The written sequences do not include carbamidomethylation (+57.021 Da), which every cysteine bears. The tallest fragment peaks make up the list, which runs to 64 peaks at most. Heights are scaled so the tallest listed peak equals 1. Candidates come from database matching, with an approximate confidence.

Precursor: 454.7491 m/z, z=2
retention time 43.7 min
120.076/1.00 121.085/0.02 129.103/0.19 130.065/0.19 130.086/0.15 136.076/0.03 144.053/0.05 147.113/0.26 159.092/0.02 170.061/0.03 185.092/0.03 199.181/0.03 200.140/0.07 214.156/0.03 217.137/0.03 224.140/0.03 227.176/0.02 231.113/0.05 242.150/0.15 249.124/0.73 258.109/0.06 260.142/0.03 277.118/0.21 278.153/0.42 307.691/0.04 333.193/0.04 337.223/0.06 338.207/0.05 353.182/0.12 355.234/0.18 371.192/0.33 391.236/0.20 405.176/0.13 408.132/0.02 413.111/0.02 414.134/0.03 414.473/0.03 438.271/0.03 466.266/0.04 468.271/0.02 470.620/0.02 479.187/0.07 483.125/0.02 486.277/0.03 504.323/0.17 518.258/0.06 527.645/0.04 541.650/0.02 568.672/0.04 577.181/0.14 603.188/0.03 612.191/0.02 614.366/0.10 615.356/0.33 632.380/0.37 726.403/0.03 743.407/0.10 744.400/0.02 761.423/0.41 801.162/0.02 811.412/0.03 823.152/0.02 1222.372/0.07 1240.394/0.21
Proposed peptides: {"FEQLIMK": "99%"}
Mods: none | Formula: C42H69N9O11S | Monoisotopic mass: 907.4837 Da | Error: -0.1 ppm | Protein: Merozoite surface protein 10 (PF3D7_0620400, C6KT44) | Protein positions: 392-398
Ion assignments:
120.076/1.00[unassigned] 121.085/0.02[unassigned] 129.103/0.19[y1-H2O] 130.065/0.19[unassigned] 130.086/0.15[y1-NH3] 136.076/0.03[unassigned] 144.053/0.05[unassigned] 147.113/0.26[y1] 159.092/0.02[unassigned] 170.061/0.03[unassigned] 185.092/0.03[unassigned] 199.181/0.03[int(LI-CO)] 200.140/0.07[unassigned] 214.156/0.03[int(QL-CO)] 217.137/0.03[unassigned] 224.140/0.03[unassigned] 227.176/0.02[int(LI)] 231.113/0.05[unassigned] 242.150/0.15[int(QL)] 249.124/0.73[a2] 258.109/0.06[int(EQ)] 260.142/0.03[y2-H2O] 277.118/0.21[b2] 278.153/0.42[y2] 307.691/0.04[unassigned] 333.193/0.04[unassigned] 337.223/0.06[unassigned] 338.207/0.05[unassigned] 353.182/0.12[int(EQL-H2O)] 355.234/0.18[int(QLI)] 371.192/0.33[int(EQL)] 391.236/0.20[y3] 405.176/0.13[b3] 408.132/0.02[unassigned] 413.111/0.02[unassigned] 414.134/0.03[unassigned] 414.473/0.03[unassigned] 438.271/0.03[unassigned] 466.266/0.04[unassigned] 468.271/0.02[unassigned] 470.620/0.02[unassigned] 479.187/0.07[unassigned] 483.125/0.02[unassigned] 486.277/0.03[int(QLIM)] 504.323/0.17[y4] 518.258/0.06[b4] 527.645/0.04[unassigned] 541.650/0.02[unassigned] 568.672/0.04[unassigned] 577.181/0.14[unassigned] 603.188/0.03[unassigned] 612.191/0.02[unassigned] 614.366/0.10[unassigned] 615.356/0.33[y5-NH3] 632.380/0.37[y5] 726.403/0.03[unassigned] 743.407/0.10[y6-H2O] 744.400/0.02[y6-NH3] 761.423/0.41[y6] 801.162/0.02[unassigned] 811.412/0.03[unassigned] 823.152/0.02[unassigned] 1222.372/0.07[unassigned] 1240.394/0.21[unassigned]

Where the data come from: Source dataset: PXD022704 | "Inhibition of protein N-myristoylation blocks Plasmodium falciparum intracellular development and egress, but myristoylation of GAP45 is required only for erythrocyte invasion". Sample origin: Plasmodium falciparum 3D7. The study tests how inhibiting N-myristoyltransferase with IMP-1002 during schizogony affects protein myristoylation in synchronized blood-stage Plasmodium falciparum. Parasites were metabolically labelled with the myristic acid analogue YnMyr for 11 hours (34 to 45 hours post-invasion) in the presence of IMP-1002 or DMSO. Labelled proteins were click-tagged, enriched on neutravidin and quantified label-free, with 3 biological replicates each injected 3 times. Protease used: trypsin. Mass spectrometer: Q Exactive.